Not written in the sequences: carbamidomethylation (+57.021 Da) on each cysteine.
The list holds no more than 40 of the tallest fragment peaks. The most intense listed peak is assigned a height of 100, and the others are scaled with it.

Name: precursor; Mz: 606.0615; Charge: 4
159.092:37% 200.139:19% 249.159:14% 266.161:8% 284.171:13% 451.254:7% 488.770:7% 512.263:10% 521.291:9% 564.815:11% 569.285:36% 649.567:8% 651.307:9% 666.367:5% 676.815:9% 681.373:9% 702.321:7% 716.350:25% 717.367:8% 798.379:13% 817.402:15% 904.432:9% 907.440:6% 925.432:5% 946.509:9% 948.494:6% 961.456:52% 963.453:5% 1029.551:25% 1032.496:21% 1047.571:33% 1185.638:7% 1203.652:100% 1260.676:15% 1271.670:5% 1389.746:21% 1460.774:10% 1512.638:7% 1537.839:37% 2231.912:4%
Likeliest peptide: NIHRPVATGTVGWAGSTFGPMHK (confidence 0.99)
PTMs: none; Molecular formula: C108H165N33O29S; Calculated monoisotopic mass: 2420.2172 Da; Error: -0.1 ppm; Bond coverage: 12 of 22; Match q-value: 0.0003; Neutral mass: 2420.217 Da; Residues whose order the peaks leave open: N1-R4, P5-G9, V11-G12, P20-M21, H22-K23
Fragment annotation:
159.092:37% [imm. W] 200.139:19% [a2] 249.159:14% [n/a] 266.161:8% [y2-H2O] 284.171:13% [y2] 451.254:7% [n/a] 488.770:7% [n/a] 512.263:10% [y4] 521.291:9% [b4] 564.815:11% [b11-H2O^2+] 569.285:36% [y5] 649.567:8% [n/a] 651.307:9% [n/a] 666.367:5% [n/a] 676.815:9% [n/a] 681.373:9% [n/a] 702.321:7% [n/a] 716.350:25% [y6] 717.367:8% [n/a] 798.379:13% [n/a] 817.402:15% [y7] 904.432:9% [y8] 907.440:6% [n/a] 925.432:5% [n/a] 946.509:9% [b9] 948.494:6% [n/a] 961.456:52% [y9] 963.453:5% [n/a] 1029.551:25% [b10-H2O] 1032.496:21% [y10] 1047.571:33% [b10] 1185.638:7% [b12-H2O] 1203.652:100% [b12] 1260.676:15% [n/a] 1271.670:5% [n/a] 1389.746:21% [b13] 1460.774:10% [b14] 1512.638:7% [n/a] 1537.839:37% [n/a] 2231.912:4% [n/a]
Probable second peptide in the scan: DDIHVAFICTENTSHEEHIR (4+, m/z 606.53): b6 = 651.307 | b7 = 798.379 | y7 = 907.440 | y12 = 1512.638

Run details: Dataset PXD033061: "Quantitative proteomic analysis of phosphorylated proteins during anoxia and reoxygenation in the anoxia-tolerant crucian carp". The material is from Carassius carassius. The sample: material: brain; extract: phosphopeptides (TiO2 enrichment). The digestion used trypsin. Analysis was carried out on Q Exactive.